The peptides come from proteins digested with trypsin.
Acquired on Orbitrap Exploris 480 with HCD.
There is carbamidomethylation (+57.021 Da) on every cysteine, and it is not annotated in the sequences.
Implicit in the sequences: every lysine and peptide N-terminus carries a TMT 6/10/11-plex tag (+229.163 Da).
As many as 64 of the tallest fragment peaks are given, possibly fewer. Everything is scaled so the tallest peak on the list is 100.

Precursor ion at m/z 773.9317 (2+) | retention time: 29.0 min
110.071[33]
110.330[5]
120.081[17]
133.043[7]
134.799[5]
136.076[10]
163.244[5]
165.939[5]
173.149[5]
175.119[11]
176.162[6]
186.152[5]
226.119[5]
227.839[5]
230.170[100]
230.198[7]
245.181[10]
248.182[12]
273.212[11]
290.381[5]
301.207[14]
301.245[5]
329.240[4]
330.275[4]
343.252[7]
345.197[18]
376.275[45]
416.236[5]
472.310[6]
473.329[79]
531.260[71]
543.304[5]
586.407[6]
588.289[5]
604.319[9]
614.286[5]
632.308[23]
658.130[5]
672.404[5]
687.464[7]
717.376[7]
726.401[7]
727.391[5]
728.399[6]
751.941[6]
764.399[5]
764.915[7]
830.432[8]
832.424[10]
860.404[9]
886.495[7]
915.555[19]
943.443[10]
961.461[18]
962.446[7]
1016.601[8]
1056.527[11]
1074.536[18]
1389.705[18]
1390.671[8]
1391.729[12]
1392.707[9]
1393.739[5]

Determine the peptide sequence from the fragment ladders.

Precursor m/z 773.9317 at 2+ works out to 1545.849 Da neutral mass.

The y ladder begins at 19.018 (water plus a proton) and is read from the C-terminus:
y1 376.275: +357.257 = K(+229.16)
y2 473.329: +97.054 = P
y3 586.407: +113.078 = L/I
y4 687.464: +101.057 = T
y6 915.555: +228.091 = tentatively M + P, or N + N, order unknown
y7 1016.601: +101.046 = T
From the last y ion up to MH+: 530.26 = tentatively D + W, after taking off the terminal +229.16, order unknown

b ladder, read from the N-terminal end, beginning with a proton (1.007):
b1 345.197: +344.190 = D with the terminal +229.16
b2 416.236: +71.039 = A
b3 531.260: +115.024 = D
b4 632.308: +101.048 = T
b6 860.404: +228.096 = tentatively D + L/I, or E + V, or M + P, or N + N, order unknown
b7 961.461: +101.057 = T
b8 1074.536: +113.075 = L/I
Step from the last b ion to MH+ less water: 454.31 = tentatively K(+229.16) + P, order unknown

Reading, N- to C-terminus: DADT<gap 228.096>TLPK (unresolved stretches are given as masses). Leu and Ile weigh the same, so both are written L.

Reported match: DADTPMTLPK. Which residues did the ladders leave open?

PM weighs 228.093, for the gap of 228.096.
Its calculated mass is 1545.848 Da, and the precursor gives 1545.849.

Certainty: confident
Identified fragments: {"cleaved tag": 230.170, "b1": 345.197, "y1": 376.275, "b2": 416.236, "y2": 473.329, "b3": 531.260, "y3": 586.407, "a4": 604.319, "b4": 632.308, "y4": 687.464, "precursor-H2O(2+)": 764.915, "b6": 860.404, "y6": 915.555, "b7-H2O": 943.443, "b7": 961.461, "y7": 1016.601, "b8-H2O": 1056.527, "b8": 1074.536}